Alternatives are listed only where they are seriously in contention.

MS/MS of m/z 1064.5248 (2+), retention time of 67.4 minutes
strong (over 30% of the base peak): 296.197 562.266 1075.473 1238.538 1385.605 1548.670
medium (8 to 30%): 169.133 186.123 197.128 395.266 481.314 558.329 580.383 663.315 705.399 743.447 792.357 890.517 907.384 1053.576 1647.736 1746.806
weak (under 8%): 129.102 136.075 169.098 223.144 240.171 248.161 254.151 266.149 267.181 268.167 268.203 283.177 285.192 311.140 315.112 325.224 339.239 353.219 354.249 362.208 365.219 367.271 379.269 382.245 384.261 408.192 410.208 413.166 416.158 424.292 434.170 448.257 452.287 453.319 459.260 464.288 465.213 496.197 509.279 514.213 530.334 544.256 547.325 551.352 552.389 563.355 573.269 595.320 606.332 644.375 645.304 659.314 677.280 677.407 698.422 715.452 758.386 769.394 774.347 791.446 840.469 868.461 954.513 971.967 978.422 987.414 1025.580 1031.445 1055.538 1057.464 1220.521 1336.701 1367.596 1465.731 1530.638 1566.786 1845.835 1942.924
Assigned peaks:
m/z 248.161: y2
m/z 408.192: y3
m/z 465.213: y4
m/z 562.266: y5
m/z 663.315: y6
m/z 792.357: y7
m/z 907.384: y8
m/z 978.422: y9
m/z 1075.473: y10
m/z 1238.538: y11
m/z 1385.605: y12
m/z 1548.670: y13
m/z 1647.736: y14
m/z 1746.806: y15
m/z 1942.924: y17
m/z 971.967: y17(2+)
m/z 186.123: b2
m/z 283.177: b3
m/z 382.245: b4
m/z 481.314: b5
m/z 580.383: b6
m/z 743.447: b7
m/z 890.517: b8
m/z 1053.576: b9
m/z 1336.701: b12
m/z 1465.731: b13
m/z 1566.786: b14
m/z 129.102: y1-H2O
m/z 544.256: y5-H2O
m/z 645.304: y6-H2O
m/z 774.347: y7-H2O
m/z 1057.464: y10-H2O
m/z 1220.521: y11-H2O
m/z 1367.596: y12-H2O
m/z 169.098: b2-NH3
m/z 266.149: b3-NH3
m/z 365.219: b4-NH3
m/z 464.288: b5-NH3
m/z 563.355: b6-NH3
m/z 354.249: a4
m/z 453.319: a5
m/z 552.389: a6
m/z 715.452: a7
m/z 1025.580: a9
m/z 169.133: internal PV-CO
m/z 197.128: internal PV
m/z 296.197: internal PVV
m/z 311.140: internal YF
m/z 315.112: internal PGC(cam)
m/z 325.224: internal KPV
m/z 362.208: internal VVY
m/z 395.266: internal PVVV
m/z 410.208: internal VYF
m/z 413.166: internal PADE
m/z 416.158: internal TPGC(cam)
m/z 424.292: internal KPVV
m/z 509.279: internal VVYF
m/z 514.213: internal PADET
m/z 558.329: internal PVVVY
m/z 573.269: internal VYFY
m/z 705.399: internal PVVVYF
m/z 136.075: Y immonium
Candidate peptides:
  GKPVVVYFYPADETPGC(cam)TK - secure
Monoisotopic mass: 2127.0347 Da
Precursor error: +0.2 ppm
Explained intensity: 88%
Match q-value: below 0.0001
Protein's organism: Pisum sativum
Precursor neutral mass: 2127.035 Da
Residues whose order the peaks leave open: G1-K2, T18-K19

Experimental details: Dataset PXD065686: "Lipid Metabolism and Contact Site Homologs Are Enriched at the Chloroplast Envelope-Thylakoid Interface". The sample originates from Lathyrus oleraceus. The sample: material: chloroplast membrane fraction; extract: sucrose gradient membrane fraction, in-gel tryptic digest. enzyme=trypsin. Analysis was carried out on Orbitrap Eclipse.